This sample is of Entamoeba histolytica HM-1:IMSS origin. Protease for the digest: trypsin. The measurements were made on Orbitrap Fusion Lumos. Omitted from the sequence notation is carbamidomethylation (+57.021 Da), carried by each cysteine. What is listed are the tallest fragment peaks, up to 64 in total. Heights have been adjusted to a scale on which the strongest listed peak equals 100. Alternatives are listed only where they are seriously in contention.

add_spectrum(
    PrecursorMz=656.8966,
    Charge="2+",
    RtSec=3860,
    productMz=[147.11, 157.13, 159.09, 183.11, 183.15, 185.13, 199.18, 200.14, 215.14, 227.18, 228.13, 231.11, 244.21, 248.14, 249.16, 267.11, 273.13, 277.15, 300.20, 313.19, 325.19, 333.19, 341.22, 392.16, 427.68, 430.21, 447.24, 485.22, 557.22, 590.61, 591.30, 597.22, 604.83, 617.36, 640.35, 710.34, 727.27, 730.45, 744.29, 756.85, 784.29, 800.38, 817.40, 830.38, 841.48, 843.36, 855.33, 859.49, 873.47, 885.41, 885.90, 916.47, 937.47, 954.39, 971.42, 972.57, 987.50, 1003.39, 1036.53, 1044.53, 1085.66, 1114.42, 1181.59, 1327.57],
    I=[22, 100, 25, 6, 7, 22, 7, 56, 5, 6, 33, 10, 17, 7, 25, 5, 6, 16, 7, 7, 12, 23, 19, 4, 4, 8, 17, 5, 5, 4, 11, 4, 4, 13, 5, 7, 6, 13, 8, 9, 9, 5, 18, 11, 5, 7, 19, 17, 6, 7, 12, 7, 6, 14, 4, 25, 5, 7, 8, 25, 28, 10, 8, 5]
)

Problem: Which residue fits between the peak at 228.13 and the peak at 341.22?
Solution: Taking the difference yields 113.09, in agreement with leucine or isoleucine (L/I), residue mass 113.08.

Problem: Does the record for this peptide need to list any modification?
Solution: Modifications to report: none.

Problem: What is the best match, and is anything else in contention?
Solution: NILLEIGGDKLK
How sure: 0.99

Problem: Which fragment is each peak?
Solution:
mz,ion
200.14,a2
228.13,b2
1085.66,y10
972.57,y9
147.11,y1
341.22,b3
859.49,y8
617.36,y6
730.45,y7
841.48,y8-H2O